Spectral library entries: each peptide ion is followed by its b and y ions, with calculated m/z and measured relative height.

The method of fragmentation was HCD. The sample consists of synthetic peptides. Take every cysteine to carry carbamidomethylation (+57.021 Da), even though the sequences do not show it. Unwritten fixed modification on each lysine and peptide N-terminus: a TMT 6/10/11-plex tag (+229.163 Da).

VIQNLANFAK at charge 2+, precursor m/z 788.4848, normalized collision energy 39
m=329.239;h=100(b1) m=376.276;h=68(y1) m=442.323;h=47(b2) m=447.313;h=30(y2) m=570.381;h=27(b3) m=594.381;h=21(y3) m=684.424;h=38(b4) m=708.424;h=24(y4)
m=779.461;h=41(y5) m=797.508;h=26(b5) m=868.545;h=21(b6) m=892.545;h=23(y6) m=982.588;h=19(b7) m=1006.588;h=21(y7) m=1134.647;h=23(y8) m=1247.731;h=34(y9)

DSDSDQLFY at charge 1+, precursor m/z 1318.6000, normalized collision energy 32
m=345.197;h=13(b1) m=432.229;h=5(b2) m=547.256;h=40(b3) m=634.288;h=8(b4) m=749.315;h=100(b5) m=877.374;h=76(b6) m=990.458;h=40(b7) m=1137.526;h=16(b8)

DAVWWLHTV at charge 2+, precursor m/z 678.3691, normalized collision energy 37
m=110.071;h=100(immonium H) m=219.134;h=6(y2) m=345.197;h=7(b1) m=356.193;h=20(y3) m=416.234;h=17(b2) m=469.277;h=2(y4) m=515.303;h=60(b3) m=569.306;h=5(b7 2+)
m=619.830;h=6(b8 2+) m=701.382;h=93(b4) m=887.461;h=66(b5) m=1000.545;h=38(b6)

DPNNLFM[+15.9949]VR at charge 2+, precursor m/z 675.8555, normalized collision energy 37
m=175.119;h=30(y1) m=274.187;h=8(y2) m=345.197;h=100(b1) m=442.250;h=3(b2) m=556.293;h=10(b3) m=670.336;h=44(b4) m=783.420;h=34(b5) m=930.488;h=18(b6)
m=1006.514;h=15(y8) m=1077.524;h=3(b7)

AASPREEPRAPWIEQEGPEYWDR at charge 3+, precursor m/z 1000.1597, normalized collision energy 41
m=175.119;h=100(y1) m=290.146;h=8(y2) m=301.207;h=24(b1) m=356.719;h=3(b5 2+) m=372.244;h=23(b2) m=421.240;h=3(b6 2+) m=459.276;h=32(b3) m=476.225;h=6(y3)
m=485.761;h=13(b7 2+) m=612.338;h=14(b9 2+) m=639.289;h=24(y4) m=712.430;h=4(b5) m=841.473;h=5(b6) m=845.965;h=2(b13 2+) m=865.384;h=6(y6) m=910.486;h=8(b14 2+)
m=922.405;h=28(y7) m=970.516;h=21(b7) m=974.516;h=2(b15 2+) m=1014.982;h=21(y16 2+) m=1039.037;h=5(b16 2+) m=1051.448;h=6(y8) m=1067.568;h=4(b8) m=1179.506;h=6(y9)
m=1308.549;h=7(y10) m=1412.680;h=4(b22 2+)

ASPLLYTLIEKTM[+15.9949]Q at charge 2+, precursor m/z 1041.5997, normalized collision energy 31
m=294.112;h=2(y2) m=301.207;h=54(b1) m=388.239;h=100(b2) m=395.159;h=2(y3) m=485.292;h=3(b3) m=598.376;h=41(b4) m=711.460;h=57(b5) m=752.417;h=19(y4)
m=844.524;h=36(b11 2+) m=874.524;h=31(b6) m=881.460;h=18(y5) m=895.047;h=35(b12 2+) m=968.565;h=14(b13 2+) m=975.571;h=23(b7) m=994.544;h=16(y6) m=1088.655;h=18(b8)
m=1107.628;h=10(y7) m=1201.739;h=13(b9) m=1208.676;h=12(y8) m=1330.782;h=12(b10) m=1371.739;h=12(y9) m=1484.823;h=3(y10) m=1694.960;h=4(y12) m=1781.992;h=3(y13)

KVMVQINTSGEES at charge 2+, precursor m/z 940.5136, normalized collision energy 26
m=106.050;h=2(y1) m=364.135;h=2(y3) m=421.157;h=3(y4) m=508.189;h=8(y5) m=579.378;h=46(b6 2+) m=587.428;h=15(b1) m=609.236;h=10(y6) m=636.399;h=61(b7 2+)
m=686.923;h=65(b8 2+) m=723.279;h=9(y7) m=730.439;h=44(b9 2+) m=758.950;h=28(b10 2+) m=817.537;h=14(b3) m=823.471;h=100(b11 2+) m=836.363;h=3(y8) m=887.992;h=92(b12 2+)
m=916.605;h=22(b4) m=964.422;h=2(y9) m=1044.664;h=22(b5) m=1157.748;h=20(b6) m=1271.791;h=13(b7) m=1372.839;h=5(b8) m=1459.871;h=2(b9) m=1516.892;h=1(b10)